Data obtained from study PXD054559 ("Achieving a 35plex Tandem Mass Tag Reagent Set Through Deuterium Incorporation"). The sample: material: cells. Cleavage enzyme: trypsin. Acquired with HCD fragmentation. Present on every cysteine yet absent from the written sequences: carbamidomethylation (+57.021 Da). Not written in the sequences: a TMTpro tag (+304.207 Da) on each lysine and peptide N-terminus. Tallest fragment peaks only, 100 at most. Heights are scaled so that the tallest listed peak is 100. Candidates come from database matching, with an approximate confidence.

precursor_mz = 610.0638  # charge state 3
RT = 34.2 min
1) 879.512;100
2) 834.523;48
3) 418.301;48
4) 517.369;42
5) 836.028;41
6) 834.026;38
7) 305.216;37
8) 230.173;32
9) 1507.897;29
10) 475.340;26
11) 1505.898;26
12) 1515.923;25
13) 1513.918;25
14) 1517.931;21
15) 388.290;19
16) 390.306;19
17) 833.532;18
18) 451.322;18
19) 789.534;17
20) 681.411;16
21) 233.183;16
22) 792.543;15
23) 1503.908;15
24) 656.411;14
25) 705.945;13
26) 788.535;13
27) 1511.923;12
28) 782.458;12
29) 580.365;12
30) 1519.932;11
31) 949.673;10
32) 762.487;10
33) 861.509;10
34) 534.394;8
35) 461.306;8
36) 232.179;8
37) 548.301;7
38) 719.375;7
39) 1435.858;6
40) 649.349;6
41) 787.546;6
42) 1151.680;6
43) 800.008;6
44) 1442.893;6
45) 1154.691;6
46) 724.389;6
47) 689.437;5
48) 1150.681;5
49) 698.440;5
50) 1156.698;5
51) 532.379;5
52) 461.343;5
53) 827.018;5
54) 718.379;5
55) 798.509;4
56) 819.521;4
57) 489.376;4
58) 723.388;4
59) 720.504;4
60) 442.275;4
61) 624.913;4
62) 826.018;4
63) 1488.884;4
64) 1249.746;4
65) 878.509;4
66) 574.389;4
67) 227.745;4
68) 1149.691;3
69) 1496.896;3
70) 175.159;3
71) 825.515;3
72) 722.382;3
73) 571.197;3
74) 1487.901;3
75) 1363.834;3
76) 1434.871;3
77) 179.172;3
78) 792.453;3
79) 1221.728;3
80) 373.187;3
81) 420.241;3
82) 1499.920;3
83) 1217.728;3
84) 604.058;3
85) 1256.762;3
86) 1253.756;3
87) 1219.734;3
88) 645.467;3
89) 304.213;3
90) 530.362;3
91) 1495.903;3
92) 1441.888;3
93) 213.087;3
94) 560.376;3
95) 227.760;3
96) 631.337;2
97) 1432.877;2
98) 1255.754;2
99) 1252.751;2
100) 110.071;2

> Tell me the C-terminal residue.
Lysine (K)

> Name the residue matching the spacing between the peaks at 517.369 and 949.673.
Observed difference: 432.304. Matching residue: lysine (K) with a TMTpro tag. Residue mass: 432.302.

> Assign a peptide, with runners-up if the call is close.
LVKPTTEK, 99%

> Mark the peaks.
879.512: y5; 418.301: b1; 517.369: b2; 305.216: whole tag; 475.340: b3²⁺; 390.306: a1; 451.322: y1; 681.411: y3; 656.411: y6²⁺; 705.945: y7²⁺; 782.458: y4; 580.365: y2; 949.673: b3; 861.509: y5-H2O; 689.437: b7²⁺; 489.376: a2; 624.913: b6²⁺; 574.389: b5²⁺; 604.058: p-H2O³⁺